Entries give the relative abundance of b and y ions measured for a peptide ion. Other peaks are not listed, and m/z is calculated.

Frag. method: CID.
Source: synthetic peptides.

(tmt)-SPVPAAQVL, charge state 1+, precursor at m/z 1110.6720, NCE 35
[317.202,3] "b_1",
[414.255,1] "b_2",
[513.323,74] "b_3",
[598.356,54] "y_6",
[610.376,3] "b_4",
[681.413,41] "b_5",
[697.424,1] "y_7",
[752.450,56] "b_6",
[794.477,39] "y_8",
[880.509,100] "b_7",
[979.577,99] "b_8"

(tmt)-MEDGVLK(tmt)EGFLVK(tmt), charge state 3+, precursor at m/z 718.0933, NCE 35
[361.211,4] "b_1",
[376.276,16] "y_1",
[475.344,12] "y_2",
[490.253,8] "b_2",
[588.428,10] "y_3",
[605.280,52] "b_3",
[616.360,19] "b_7++",
[639.913,7] "y_7++",
[662.302,4] "b_4",
[680.881,18] "b_8++",
[696.455,16] "y_8++",
[735.497,5] "y_4",
[745.989,2] "y_9++",
[761.370,7] "b_5",
[774.500,100] "y_10++",
[782.926,12] "b_10++",
[792.518,21] "y_5",
[832.013,15] "y_11++",
[839.468,26] "b_11++",
[874.454,6] "b_6",
[889.002,8] "b_12++",
[896.535,13] "y_12++",
[921.561,11] "y_6",
[1278.819,1] "y_7",
[1391.903,3] "y_8"

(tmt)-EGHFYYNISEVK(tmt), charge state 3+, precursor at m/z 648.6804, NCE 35
[350.684,7] "b_4++",
[359.213,1] "b_1",
[376.276,27] "y_1",
[432.216,10] "b_5++",
[475.344,30] "y_2",
[513.748,13] "b_6++",
[541.308,1] "y_7++",
[553.293,6] "b_3",
[570.769,75] "b_7++",
[604.387,23] "y_3",
[622.840,4] "y_8++",
[627.311,100] "b_8++",
[670.827,16] "b_9++",
[691.419,68] "y_4",
[700.362,5] "b_4",
[735.349,32] "b_10++",
[784.883,25] "b_11++",
[804.503,9] "y_5",
[863.425,5] "b_5",
[918.546,6] "y_6",
[1026.488,2] "b_6",
[1081.609,3] "y_7",
[1140.531,1] "b_7"

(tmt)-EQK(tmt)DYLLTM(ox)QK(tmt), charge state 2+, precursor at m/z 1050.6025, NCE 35
[871.500,20] "y_10++",
[959.556,100] "b_4",
[1141.649,60] "y_7",
[1235.704,20] "b_6",
[1348.788,20] "b_7"

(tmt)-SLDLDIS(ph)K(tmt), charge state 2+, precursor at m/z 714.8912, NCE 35
[317.202,5] "b_1",
[376.276,74] "y_1",
[386.196,2] "y_4++",
[430.286,9] "b_2",
[442.738,2] "y_5++",
[500.252,2] "y_6++",
[543.274,8] "y_2",
[545.313,44] "b_3",
[556.794,9] "y_7++",
[656.358,100] "y_3",
[658.397,19] "b_4",
[771.385,9] "y_4",
[773.424,56] "b_5",
[884.469,19] "y_5",
[886.508,11] "b_6",
[999.496,3] "y_6",
[1053.507,22] "b_7"

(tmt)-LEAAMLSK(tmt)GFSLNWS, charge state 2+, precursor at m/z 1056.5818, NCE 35
[343.254,5] "b_1",
[472.297,18] "b_2",
[543.334,15] "b_3",
[614.371,22] "b_4",
[651.896,13] "b_8++",
[680.407,10] "b_9++",
[745.412,26] "b_5",
[753.941,35] "b_10++",
[797.457,39] "b_11++",
[810.378,2] "y_7",
[853.999,30] "b_12++",
[858.496,24] "b_6",
[911.021,100] "b_13++",
[945.528,11] "b_7",
[1004.061,53] "b_14++",
[1167.636,12] "y_8",
[1254.668,26] "y_9",
[1302.786,12] "b_8",
[1359.807,5] "b_9",
[1367.752,12] "y_10",
[1498.793,9] "y_11",
[1506.875,7] "b_10",
[1569.830,7] "y_12",
[1593.907,3] "b_11",
[1640.867,9] "y_13",
[1706.992,2] "b_12",
[1769.909,5] "y_14",
[1821.034,1] "b_13"

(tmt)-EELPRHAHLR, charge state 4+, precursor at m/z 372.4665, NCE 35
[175.119,12] "y_1",
[213.135,25] "y_3++",
[248.653,30] "y_4++",
[288.203,41] "y_2",
[296.175,20] "y_7+++",
[317.183,3] "y_5++",
[331.189,11] "b_6+++",
[333.870,100] "y_8+++",
[354.868,50] "b_7+++",
[359.213,15] "b_1",
[395.233,3] "y_6++",
[400.554,10] "b_8+++",
[425.262,19] "y_3",
[427.750,9] "b_5++",
[438.249,3] "b_9+++",
[443.760,91] "y_7++",
[488.255,72] "b_2",
[496.299,38] "y_4",
[500.302,9] "y_8++",
[531.798,33] "b_7++",
[564.823,5] "y_9++",
[600.328,6] "b_8++",
[601.339,5] "b_3",
[633.358,3] "y_5"

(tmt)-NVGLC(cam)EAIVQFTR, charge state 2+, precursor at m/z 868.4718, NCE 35
[276.167,4] "y_2",
[344.213,100] "b_1",
[423.235,20] "y_3",
[443.282,71] "b_2",
[482.267,2] "y_8++",
[500.303,65] "b_3",
[551.294,31] "y_4",
[562.282,4] "y_9++",
[613.387,65] "b_4",
[650.362,43] "y_5",
[696.869,4] "y_12++",
[763.446,31] "y_6",
[773.418,35] "b_5",
[834.483,75] "y_7",
[902.460,51] "b_6",
[963.526,37] "y_8",
[973.497,82] "b_7",
[1086.582,63] "b_8",
[1123.556,47] "y_9",
[1185.650,29] "b_9",
[1236.641,10] "y_10",
[1293.662,51] "y_11",
[1313.708,12] "b_10",
[1392.730,18] "y_12",
[1561.825,6] "b_12"

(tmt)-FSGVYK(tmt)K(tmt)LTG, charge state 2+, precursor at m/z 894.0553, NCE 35
[377.239,9] "b_1",
[464.271,7] "b_2",
[502.847,4] "y_5++",
[521.292,12] "b_3",
[570.845,3] "b_6++",
[584.379,6] "y_6++",
[620.361,24] "b_4",
[633.913,7] "y_7++",
[647.429,16] "y_4",
[662.424,9] "y_8++",
[705.940,16] "y_9++",
[749.473,88] "b_7++",
[783.424,15] "b_5",
[806.016,100] "b_8++",
[856.539,59] "b_9++",
[1004.687,14] "y_5",
[1140.682,15] "b_6",
[1167.750,23] "y_6",
[1266.819,4] "y_7",
[1323.840,13] "y_8",
[1410.872,25] "y_9",
[1611.024,1] "b_8"

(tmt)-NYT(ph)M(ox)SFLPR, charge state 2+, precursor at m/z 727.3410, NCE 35
[272.172,46] "y_2",
[344.213,12] "b_1",
[383.699,2] "y_6++",
[385.256,51] "y_3",
[474.206,16] "y_7++",
[507.276,10] "b_2",
[532.324,28] "y_4",
[555.738,2] "y_8++",
[619.356,30] "y_5",
[688.290,46] "b_3",
[766.392,100] "y_6",
[835.326,5] "b_4",
[922.358,6] "b_5",
[947.406,7] "y_7",
[1069.426,10] "b_6",
[1110.469,6] "y_8",
[1182.510,68] "b_7",
[1279.563,7] "b_8"